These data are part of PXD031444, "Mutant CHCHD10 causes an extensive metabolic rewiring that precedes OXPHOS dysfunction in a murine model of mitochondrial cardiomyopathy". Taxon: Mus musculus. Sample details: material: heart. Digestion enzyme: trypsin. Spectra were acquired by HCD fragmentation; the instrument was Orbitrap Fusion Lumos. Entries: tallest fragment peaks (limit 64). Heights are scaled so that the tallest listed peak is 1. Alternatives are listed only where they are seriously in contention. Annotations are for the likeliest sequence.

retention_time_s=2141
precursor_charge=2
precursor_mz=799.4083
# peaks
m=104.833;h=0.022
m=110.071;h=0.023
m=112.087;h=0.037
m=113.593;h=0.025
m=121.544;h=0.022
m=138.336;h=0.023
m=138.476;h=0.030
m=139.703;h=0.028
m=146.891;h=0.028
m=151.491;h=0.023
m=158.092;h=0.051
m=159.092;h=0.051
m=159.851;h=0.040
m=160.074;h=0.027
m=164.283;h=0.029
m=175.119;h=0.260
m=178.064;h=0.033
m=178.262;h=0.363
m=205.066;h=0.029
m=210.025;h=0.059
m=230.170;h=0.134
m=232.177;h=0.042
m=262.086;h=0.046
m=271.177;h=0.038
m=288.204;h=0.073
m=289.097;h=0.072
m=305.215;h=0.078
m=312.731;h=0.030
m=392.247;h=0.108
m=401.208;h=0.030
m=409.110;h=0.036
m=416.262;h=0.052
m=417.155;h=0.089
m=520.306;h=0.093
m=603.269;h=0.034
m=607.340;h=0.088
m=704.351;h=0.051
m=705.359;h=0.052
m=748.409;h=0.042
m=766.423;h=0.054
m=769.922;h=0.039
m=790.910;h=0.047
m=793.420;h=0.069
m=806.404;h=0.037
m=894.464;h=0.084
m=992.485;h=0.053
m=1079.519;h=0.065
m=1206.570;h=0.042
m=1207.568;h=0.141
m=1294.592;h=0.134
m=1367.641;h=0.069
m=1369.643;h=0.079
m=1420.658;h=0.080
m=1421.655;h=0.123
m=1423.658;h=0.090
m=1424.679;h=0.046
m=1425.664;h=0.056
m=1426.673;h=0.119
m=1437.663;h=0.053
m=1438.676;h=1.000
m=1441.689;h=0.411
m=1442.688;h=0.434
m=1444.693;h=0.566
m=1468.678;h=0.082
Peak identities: y1 +R 175.12; y2 +L 288.20; y3 +Q 416.26; y5 +C(+57.02)Q 704.35; y10 1206.57; b1 +(+304.21)-S 392.25; b3 +GA 520.31; b4 +S 607.34; b5 +W 793.42; b6 +T 894.46; y1-NH3 158.09; y2-NH3 271.18; immonium R-NH3 112.09; immonium W 159.09; whole tag 305.22
Plausible peptides:
- (+304.21)-SGASWTC(+57.02)QQLR | very high
Chemical formula: C61[13C]7H109N19[15N]2O21S; Theoretical neutral mass: 1596.8003 Da; Bond coverage: 8 of 10; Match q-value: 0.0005; Precursor neutral mass: 1596.802 Da; Residues the ladder does not order: G2-A3, C7-Q8